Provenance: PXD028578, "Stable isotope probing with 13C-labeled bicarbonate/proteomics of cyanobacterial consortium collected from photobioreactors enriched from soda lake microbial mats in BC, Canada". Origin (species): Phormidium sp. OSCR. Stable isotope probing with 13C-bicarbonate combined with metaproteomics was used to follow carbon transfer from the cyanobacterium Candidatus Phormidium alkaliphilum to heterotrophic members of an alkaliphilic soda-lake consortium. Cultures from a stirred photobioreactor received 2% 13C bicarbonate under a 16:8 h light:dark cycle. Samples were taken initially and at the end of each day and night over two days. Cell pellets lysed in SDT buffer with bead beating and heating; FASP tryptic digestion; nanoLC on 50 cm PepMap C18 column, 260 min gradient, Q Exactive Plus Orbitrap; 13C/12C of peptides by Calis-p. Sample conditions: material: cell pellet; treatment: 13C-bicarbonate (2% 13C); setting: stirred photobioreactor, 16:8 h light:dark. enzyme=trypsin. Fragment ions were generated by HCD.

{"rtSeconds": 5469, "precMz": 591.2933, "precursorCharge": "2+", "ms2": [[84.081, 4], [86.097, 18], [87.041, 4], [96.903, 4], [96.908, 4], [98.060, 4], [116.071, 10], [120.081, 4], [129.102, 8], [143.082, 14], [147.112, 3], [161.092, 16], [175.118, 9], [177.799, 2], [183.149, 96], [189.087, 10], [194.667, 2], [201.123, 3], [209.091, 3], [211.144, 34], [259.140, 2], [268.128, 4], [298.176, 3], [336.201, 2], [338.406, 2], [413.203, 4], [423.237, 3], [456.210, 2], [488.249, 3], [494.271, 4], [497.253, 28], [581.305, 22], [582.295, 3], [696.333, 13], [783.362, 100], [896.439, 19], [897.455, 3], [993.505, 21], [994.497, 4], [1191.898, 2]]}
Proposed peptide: STPISDSAFTR
Assignment confidence: secure
Molecular formula: C50H80N14O19 | Calculated mass: 1180.5724 Da | Intensity explained: 85% | Cleavages seen: 8 of 10 | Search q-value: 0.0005 | Termini: one end was not made by the enzyme | Order taken from the database: S1-T2, F9-T10
Ions assigned: imm(L/I) (86.097), imm(F) (120.081), a2 (161.092), y1 (175.118), internal PI-CO (183.149), b2 (189.087), internal IS (201.123), internal PI (211.144), y2-NH3 (259.140), b3-H2O (268.128), internal PIS (298.176), internal PISD (413.203), y3 (423.237), y9-H2O²⁺ (488.249), y4 (494.271), y9²⁺ (497.253), y5 (581.305), parent-H2O²⁺ (582.295), y6 (696.333), y7 (783.362), y8 (896.439), y9 (993.505)